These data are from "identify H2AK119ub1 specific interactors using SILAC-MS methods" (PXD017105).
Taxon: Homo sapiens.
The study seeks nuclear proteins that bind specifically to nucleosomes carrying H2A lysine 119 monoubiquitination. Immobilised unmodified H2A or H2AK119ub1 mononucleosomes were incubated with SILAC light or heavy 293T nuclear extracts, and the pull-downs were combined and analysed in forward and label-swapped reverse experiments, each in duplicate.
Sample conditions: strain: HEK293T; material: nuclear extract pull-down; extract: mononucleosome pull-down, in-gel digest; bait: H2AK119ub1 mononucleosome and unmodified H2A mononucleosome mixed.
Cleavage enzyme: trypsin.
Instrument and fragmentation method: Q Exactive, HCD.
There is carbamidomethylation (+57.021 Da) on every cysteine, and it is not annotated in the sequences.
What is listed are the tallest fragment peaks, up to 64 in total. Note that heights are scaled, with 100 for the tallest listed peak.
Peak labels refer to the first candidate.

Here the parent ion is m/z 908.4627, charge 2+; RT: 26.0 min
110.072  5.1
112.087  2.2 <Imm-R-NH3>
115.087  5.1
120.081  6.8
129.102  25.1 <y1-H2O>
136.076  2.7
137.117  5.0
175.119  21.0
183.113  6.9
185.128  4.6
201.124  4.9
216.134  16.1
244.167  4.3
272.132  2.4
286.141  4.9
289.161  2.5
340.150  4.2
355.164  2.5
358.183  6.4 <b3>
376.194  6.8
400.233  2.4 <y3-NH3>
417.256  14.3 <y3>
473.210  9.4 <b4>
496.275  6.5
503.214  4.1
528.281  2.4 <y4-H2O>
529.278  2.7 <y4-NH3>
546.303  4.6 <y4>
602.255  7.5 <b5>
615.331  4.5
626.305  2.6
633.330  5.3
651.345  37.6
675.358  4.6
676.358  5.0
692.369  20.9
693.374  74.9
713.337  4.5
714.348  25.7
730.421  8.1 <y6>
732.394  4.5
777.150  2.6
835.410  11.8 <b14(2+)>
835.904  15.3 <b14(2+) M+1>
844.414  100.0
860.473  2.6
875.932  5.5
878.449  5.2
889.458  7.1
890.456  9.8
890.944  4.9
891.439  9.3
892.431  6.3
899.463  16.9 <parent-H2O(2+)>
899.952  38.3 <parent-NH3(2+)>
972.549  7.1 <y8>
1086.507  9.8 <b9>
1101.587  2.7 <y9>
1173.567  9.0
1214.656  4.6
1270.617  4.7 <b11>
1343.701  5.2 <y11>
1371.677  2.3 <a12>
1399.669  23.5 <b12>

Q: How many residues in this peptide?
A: Length: 15 residues.

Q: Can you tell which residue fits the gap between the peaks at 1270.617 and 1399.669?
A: The gap is 129.052, which matches glutamate (E), residue mass 129.043.

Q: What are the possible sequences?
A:
1. SNRDELELELAENRK (almost certain)

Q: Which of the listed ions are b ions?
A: b3, b4, b5, b9, b11, b12 and b14.

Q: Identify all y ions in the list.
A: y3, y4, y6, y8, y9 and y11.

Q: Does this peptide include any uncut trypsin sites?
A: The sequence shows 2: after R3 and R14.